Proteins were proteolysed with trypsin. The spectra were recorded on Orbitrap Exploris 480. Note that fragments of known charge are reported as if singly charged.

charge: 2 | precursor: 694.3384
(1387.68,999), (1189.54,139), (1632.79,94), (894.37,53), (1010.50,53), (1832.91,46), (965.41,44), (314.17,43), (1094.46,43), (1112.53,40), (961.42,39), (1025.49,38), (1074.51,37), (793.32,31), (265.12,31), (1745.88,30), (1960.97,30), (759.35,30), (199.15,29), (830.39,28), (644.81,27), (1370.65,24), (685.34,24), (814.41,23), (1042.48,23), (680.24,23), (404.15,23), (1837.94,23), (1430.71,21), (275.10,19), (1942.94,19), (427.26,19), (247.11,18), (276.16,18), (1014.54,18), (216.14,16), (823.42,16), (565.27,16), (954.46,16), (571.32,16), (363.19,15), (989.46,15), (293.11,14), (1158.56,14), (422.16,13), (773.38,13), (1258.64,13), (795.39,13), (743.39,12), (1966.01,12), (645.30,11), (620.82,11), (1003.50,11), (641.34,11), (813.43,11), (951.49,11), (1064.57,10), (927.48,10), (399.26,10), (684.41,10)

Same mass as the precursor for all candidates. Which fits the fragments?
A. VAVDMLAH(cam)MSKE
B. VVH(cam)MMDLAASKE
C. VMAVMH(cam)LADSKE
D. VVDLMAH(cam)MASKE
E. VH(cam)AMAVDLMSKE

D

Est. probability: 0.90
Peak labels:
mz,ion
1387.68,parent
1189.54,y10
314.17,b3
1112.53,b10
961.42,y8
1025.49,b9
1074.51,y9
759.35,y6
199.15,b2
830.39,y7
644.81,y11(2+)
685.34,parent-H2O(2+)
427.26,b4
276.16,y2
823.42,b7
565.27,y5
954.46,b8
363.19,y3
620.82,b11(2+)
399.26,a4